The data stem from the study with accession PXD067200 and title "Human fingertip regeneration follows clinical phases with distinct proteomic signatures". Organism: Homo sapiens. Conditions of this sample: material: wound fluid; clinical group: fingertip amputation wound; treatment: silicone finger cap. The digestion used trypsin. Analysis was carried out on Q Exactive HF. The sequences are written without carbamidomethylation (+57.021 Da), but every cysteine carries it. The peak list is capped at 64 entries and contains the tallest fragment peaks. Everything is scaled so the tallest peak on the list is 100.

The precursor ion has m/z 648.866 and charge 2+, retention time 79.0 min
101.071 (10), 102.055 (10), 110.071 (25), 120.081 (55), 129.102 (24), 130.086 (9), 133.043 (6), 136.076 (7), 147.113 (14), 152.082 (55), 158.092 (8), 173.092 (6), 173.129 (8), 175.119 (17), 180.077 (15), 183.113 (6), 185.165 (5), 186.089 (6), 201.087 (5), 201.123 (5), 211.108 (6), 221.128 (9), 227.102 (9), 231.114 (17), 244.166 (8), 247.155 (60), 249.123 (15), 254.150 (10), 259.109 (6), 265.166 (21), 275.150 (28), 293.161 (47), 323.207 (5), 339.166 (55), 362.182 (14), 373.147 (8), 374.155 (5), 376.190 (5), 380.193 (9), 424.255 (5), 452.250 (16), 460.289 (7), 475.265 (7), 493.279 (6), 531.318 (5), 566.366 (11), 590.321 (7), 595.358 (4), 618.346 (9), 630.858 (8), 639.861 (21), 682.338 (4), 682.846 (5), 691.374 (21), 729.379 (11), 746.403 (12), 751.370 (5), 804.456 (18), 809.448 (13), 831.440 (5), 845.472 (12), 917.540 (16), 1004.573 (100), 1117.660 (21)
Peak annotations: {"175.119": "y1 +R", "376.190": "y3 +SN", "590.321": "y5 +TL", "691.374": "y6 +T", "804.456": "y7 +L", "917.540": "y8 +L", "1004.573": "y9 +S", "1117.660": "y10 +L", "180.077": "b1 +[Acetyl]-H", "293.161": "b2 +L", "380.193": "b3 +S", "493.279": "b4 +L", "158.092": "y1-NH3", "275.150": "b2-H2O", "362.182": "b3-H2O", "475.265": "b4-H2O", "152.082": "a1", "265.166": "a2", "639.861": "precursor-H2O 2+", "173.129": "internal LS-CO", "183.113": "internal LS-H2O", "201.123": "internal LS", "110.071": "imm H"}
Proposed sequence: [Acetyl]-HLSLLTTLSNR, fairly confident, 85%; else another sequence or form, doubtful, 15%
PTMs: acetylation on the N-terminus
Molecular formula: C56H97N17O18
Calculated mass: 1295.7197 Da
Intensity explained: 49%
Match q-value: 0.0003
Protein: Vitamin D-binding protein (GC, P02774)
Species: Homo sapiens
Precursor neutral mass: 1295.717 Da